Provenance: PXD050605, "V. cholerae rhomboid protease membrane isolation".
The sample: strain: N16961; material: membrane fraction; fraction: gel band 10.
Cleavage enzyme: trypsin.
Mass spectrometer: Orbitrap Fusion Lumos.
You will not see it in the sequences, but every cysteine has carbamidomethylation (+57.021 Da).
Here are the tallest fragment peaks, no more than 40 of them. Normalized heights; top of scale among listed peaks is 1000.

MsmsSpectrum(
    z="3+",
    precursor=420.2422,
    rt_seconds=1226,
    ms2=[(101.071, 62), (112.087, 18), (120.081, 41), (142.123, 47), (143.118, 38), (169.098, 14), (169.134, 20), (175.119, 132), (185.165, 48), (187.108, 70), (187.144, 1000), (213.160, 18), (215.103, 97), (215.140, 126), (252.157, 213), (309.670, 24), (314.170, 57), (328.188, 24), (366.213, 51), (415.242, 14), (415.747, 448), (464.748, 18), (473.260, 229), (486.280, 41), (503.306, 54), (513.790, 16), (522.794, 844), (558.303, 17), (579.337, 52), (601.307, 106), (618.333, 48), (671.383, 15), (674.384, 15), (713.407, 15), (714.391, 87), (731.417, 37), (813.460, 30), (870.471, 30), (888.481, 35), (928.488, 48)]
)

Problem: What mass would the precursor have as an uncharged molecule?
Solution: The expression (m/z − 1.00728) × 3 evaluates to 1257.705 Da.

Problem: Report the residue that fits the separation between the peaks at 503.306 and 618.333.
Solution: The spacing of 115.027 matches aspartate (D), whose residue mass is 115.027.

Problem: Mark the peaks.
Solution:
175.119,y1 +R
503.306,y4 +ATR
252.157,y4++
618.333,y5 +D
309.670,y5++
731.417,y6 +L
366.213,y6++
415.747,y7++ +V
473.260,y8++ +D
522.794,y9++ +V
579.337,y10++ +I
215.140,b2 +TI
415.242,y3-NH3
486.280,y4-NH3
601.307,y5-NH3
713.407,y6-H2O
714.391,y6-NH3
813.460,y7-NH3
464.748,y8-NH3++
513.790,y9-H2O++
187.144,a2
185.165,int(IV-CO)
187.108,int(VD-CO)
213.160,int(IV)
215.103,int(VD)
314.170,int(VDV)
328.188,int(IVD)
112.087,imm. R-NH3

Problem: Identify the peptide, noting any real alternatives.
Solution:
1. TIVDVLDATRR	secure, 99%